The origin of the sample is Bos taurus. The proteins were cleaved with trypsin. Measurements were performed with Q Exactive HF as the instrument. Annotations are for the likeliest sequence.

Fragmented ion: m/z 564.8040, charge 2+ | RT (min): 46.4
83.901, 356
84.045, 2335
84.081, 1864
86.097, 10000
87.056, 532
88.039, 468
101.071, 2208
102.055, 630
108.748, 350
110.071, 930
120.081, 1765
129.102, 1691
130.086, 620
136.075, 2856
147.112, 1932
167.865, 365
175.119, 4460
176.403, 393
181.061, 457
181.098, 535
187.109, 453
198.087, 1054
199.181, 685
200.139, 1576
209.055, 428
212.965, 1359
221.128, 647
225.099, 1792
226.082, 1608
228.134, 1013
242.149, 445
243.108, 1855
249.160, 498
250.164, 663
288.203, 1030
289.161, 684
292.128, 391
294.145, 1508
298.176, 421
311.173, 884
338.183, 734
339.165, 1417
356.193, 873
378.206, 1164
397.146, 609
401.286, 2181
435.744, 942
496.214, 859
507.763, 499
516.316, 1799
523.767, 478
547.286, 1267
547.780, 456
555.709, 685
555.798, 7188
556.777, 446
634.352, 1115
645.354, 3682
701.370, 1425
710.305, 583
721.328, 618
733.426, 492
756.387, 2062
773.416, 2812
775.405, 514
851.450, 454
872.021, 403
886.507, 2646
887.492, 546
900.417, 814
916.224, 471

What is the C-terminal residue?
Arginine, symbol R.

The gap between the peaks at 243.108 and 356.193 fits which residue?
The peaks are 113.085 apart, matching leucine or isoleucine (L/I) with residue mass 113.084.

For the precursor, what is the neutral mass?
1127.593 Da, where the mass equals 2 times (m/z − 1.00728).

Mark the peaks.
175.119 → y1
288.203 → y2
401.286 → y3
516.316 → y4
645.354 → y5
773.416 → y6
886.507 → y7
243.108 → b2
356.193 → b3
756.387 → y6-NH3
378.206 → y6-H2O^2
225.099 → b2-H2O
226.082 → b2-NH3
338.183 → b3-H2O
339.165 → b3-NH3
710.305 → b6-H2O
101.071 → a1
555.798 → parent-H2O^2
200.139 → int(NL-CO)
228.134 → int(NL)
242.149 → int(LQ)
84.045 → imm(E-H2O)
86.097 → imm(L/I)
87.056 → imm(N)
88.039 → imm(D)
102.055 → imm(E)

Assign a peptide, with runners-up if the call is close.
QNLQEDLLR, confident, 99%